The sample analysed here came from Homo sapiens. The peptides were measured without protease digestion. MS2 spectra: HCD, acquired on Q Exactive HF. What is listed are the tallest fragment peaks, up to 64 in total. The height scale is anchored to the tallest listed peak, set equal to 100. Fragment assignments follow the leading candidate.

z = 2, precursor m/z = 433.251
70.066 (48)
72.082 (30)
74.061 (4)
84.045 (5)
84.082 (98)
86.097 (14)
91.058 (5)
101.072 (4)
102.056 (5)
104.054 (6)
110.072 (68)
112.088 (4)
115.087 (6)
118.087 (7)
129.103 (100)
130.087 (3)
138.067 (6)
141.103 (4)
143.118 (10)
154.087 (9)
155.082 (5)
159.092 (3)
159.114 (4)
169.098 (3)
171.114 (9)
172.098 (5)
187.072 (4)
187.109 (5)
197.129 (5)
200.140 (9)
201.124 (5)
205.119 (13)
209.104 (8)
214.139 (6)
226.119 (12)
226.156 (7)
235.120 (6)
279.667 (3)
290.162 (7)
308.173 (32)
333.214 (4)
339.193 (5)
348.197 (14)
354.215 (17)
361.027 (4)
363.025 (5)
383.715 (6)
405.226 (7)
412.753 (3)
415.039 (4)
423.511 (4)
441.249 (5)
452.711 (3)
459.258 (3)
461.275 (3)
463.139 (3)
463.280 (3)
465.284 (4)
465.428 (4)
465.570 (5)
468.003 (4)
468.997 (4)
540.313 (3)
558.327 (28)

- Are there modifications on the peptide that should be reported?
  No modification to report.

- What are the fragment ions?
  84.082 immonium K-NH3; 110.072 immonium H; 70.066 immonium P; 308.173 b3; 72.082 immonium V; 558.327 y6; 354.215 internal PGAK; 348.197 y7^2; 205.119 y2; 226.119 internal PGA; 143.118 a2; 171.114 b2; 200.140 internal AK; 209.104 internal AH; 118.087 y1; 405.226 b4; 290.162 b3-H2O; 383.715 y8^2; 235.120 internal HP; 155.082 internal PG; 187.109 y2-H2O; 339.193 y7-H2O^2; 441.249 internal PGAKS; 333.214 y3; 279.667 y6^2; 461.275 y5; 540.313 y6-H2O

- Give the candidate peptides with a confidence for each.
  VAHPGAKSV (99%)

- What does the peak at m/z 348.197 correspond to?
  m/z 348.197 = y7^2; the last 7 residues (HPGAKSV), charge 2+.

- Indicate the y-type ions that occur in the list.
  y1, y2, y3, y5, y6, y7 and y8.

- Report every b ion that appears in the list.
  b2, b3 and b4.